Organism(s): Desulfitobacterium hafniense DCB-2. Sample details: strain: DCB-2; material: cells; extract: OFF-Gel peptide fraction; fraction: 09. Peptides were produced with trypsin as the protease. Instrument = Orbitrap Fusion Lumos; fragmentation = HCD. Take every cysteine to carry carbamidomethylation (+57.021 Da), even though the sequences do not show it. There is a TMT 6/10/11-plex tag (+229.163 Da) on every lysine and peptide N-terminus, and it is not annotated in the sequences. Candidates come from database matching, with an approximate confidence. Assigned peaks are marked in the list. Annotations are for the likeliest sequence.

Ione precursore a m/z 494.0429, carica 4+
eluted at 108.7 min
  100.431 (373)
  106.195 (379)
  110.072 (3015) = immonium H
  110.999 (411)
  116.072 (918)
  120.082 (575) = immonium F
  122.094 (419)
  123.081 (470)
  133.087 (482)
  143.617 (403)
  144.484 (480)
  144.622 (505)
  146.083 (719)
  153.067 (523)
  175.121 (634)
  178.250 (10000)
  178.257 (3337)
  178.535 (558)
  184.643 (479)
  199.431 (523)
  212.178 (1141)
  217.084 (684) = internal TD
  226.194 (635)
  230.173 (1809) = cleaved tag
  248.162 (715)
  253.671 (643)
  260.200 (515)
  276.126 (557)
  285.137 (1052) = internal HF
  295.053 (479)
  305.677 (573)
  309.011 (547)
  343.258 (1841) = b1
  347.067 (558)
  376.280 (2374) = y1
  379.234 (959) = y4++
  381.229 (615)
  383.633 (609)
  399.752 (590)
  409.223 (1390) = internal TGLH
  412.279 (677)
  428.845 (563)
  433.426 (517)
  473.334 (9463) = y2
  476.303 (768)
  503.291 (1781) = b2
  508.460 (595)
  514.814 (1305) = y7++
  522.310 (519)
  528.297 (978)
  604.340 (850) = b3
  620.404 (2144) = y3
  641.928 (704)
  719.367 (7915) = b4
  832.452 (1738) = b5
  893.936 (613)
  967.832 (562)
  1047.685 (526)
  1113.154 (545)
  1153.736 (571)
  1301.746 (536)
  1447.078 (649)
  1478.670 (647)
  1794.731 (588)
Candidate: LCTDLITGLHFPK 99%
Modified residues: only the fixed ones
Formula: C85[13C]8H151N19[15N]2O23S
Calculated monoisotopic mass: 1972.1221 Da
Precursor error: +10.3 ppm
Share of listed intensity explained: 49%
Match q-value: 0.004
Species: Desulfitobacterium hafniense
Observed mass: 1972.142 Da
Order not fixed by the main ion series: T7-L9